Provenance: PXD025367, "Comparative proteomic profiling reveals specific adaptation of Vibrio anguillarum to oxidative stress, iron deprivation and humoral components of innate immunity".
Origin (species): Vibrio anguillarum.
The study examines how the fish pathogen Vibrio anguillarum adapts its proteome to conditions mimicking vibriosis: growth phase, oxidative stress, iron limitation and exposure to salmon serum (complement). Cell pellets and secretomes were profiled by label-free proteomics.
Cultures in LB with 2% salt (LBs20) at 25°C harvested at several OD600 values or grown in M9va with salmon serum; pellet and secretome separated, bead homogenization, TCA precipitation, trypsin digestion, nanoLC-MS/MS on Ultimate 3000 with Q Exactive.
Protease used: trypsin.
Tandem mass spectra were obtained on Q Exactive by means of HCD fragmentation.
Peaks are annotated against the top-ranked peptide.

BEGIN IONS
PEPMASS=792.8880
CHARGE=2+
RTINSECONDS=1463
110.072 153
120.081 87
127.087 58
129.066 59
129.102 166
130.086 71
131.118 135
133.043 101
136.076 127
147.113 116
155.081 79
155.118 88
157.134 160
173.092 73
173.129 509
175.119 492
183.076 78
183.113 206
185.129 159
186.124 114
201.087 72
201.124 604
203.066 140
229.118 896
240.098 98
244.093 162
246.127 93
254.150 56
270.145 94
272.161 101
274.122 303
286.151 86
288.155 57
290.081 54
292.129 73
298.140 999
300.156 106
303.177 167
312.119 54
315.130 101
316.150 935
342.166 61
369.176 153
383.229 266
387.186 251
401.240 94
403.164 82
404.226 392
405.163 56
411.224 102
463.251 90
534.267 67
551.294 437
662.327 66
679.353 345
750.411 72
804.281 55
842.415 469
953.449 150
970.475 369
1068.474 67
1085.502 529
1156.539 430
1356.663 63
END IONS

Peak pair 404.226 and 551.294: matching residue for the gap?
Delta = 147.068; match: phenylalanine (F) (residue mass 147.068).

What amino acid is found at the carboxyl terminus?
Residue: arginine (R).

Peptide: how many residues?
13 residues.

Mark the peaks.
imm(F) at 120.081; imm(Y) at 136.076; int. LA-28 at 157.134; y1 at 175.119; int. LA at 185.129; a2 at 201.124; int. DS at 203.066; b2 at 229.118; int. DQ at 244.093; int. SLA-18 at 254.150; int. SLA at 272.161; y2-17 at 286.151; a3 at 288.155; int. QY at 292.129; b3-18 at 298.140; int. LAD at 300.156; y2 at 303.177; int. ADQ at 315.130; b3 at 316.150; int. DSLA at 387.186; y3 at 404.226; b4-18 at 411.224; y4-17 at 534.267; y4 at 551.294; y5-17 at 662.327; y5 at 679.353; y6 at 842.415; y7-17 at 953.449; y7 at 970.475; y8-17 at 1068.474; y8 at 1085.502; y9 at 1156.539; y11 at 1356.663

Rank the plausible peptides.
{"LDSLADQYQFTQR": "99%"}